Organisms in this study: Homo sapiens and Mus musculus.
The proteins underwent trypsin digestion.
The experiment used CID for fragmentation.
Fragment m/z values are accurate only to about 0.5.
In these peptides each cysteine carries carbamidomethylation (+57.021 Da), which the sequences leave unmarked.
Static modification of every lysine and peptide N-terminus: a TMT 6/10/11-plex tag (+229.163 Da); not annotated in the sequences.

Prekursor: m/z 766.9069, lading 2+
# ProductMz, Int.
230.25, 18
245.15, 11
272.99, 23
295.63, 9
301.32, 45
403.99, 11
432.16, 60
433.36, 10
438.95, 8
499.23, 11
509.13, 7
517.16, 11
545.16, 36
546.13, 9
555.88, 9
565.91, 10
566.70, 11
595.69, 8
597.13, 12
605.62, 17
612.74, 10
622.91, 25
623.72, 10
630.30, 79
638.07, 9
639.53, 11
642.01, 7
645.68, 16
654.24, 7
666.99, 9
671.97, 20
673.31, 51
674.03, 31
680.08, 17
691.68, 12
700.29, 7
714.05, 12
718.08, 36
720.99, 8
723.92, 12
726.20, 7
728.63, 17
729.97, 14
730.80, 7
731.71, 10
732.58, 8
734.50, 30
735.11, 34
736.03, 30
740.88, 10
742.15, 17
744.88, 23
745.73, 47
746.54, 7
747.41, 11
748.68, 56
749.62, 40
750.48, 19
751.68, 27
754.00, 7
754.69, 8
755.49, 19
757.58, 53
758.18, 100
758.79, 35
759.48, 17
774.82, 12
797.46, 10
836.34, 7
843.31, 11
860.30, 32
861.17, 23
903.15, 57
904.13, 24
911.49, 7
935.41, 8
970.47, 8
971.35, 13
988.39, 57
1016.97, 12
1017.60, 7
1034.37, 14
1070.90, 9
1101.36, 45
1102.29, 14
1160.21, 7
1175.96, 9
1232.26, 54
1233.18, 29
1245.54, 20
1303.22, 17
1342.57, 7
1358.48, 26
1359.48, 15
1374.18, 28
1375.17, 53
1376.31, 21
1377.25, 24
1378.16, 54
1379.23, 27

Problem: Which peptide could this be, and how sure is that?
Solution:
- AMLQTENNNLR, confident

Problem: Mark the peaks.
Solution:
y5: 630.30
y6: 759.48
y7: 860.30
y8: 988.39
y9: 1101.36
y10: 1232.26
b1: 301.32
b2: 432.16
b3: 545.16
b4: 673.31
b6: 903.15
b7: 1017.60
b9: 1245.54
b10: 1358.48
y4-NH3: 499.23
y7-NH3: 843.31
y8-H2O: 970.47
y8-NH3: 971.35
a1: 272.99
a3: 517.16
p-H2O(2+): 758.18
b2 13C: 433.36
b3 13C: 546.13
b6 13C: 904.13
y9 13C: 1102.29
y10 13C: 1233.18
b10 13C: 1359.48

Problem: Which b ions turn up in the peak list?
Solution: b1, b2, b3, b4, b6, b7, b9 and b10.